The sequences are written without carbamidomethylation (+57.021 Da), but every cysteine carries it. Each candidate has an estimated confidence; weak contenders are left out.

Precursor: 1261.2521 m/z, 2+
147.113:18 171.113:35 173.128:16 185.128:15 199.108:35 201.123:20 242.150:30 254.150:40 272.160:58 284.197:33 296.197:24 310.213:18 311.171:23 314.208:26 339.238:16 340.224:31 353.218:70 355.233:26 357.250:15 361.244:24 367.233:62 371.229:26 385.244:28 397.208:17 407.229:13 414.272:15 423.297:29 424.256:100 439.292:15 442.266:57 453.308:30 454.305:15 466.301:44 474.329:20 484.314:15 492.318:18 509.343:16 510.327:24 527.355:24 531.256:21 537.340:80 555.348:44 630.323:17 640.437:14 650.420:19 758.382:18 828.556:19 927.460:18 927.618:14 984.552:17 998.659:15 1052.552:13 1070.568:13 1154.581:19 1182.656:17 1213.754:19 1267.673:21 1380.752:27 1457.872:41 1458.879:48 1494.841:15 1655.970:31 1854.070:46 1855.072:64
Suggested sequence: ALSLLGLPTPTPFTNAVQLLLTLK
P(correct): 95%
Not ruled out: none in contention
Modified residues: none
Elemental formula: C119H201N27O32
Precursor error: -1.4 ppm
Intensity explained: 52%
Cleavages seen: 14 of 23
Species: Homo sapiens
Neutral mass: 2520.490 Da
Fragment assignments:
b6-H2O: 537.340
y17 13C: 1855.072
b4-H2O: 367.233
b3: 272.160
y13 13C: 1458.879
y17: 1854.070
b6: 555.348
y13: 1457.872
b3-H2O: 254.150
int. LLG: 284.197
y15: 1655.970
b4: 385.244
int. LSL: 314.208
int. SLLG: 371.229
int. QLL: 355.233
int. LSL-H2O: 296.197
a6: 527.355
y3: 361.244
int. PFTNA: 531.256
y4: 474.329
y7: 828.556
b7-H2O: 650.420
y11: 1213.754
y1: 147.113
int. PTPT: 397.208
int. PFTNAV: 630.323
b2: 185.128
y9: 998.659
a4: 357.250
int. VQLL: 454.305
y8: 927.618

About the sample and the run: organism=Homo sapiens. The sample: clinical group: histologically normal; time: adult; material: frontal cortex; extract: SDS-PAGE gel protein fractionation; method: gel fractionation, LTQ Orbitrap Elite; fraction: 17. Digestion protease: trypsin. Fragmentation technique: HCD.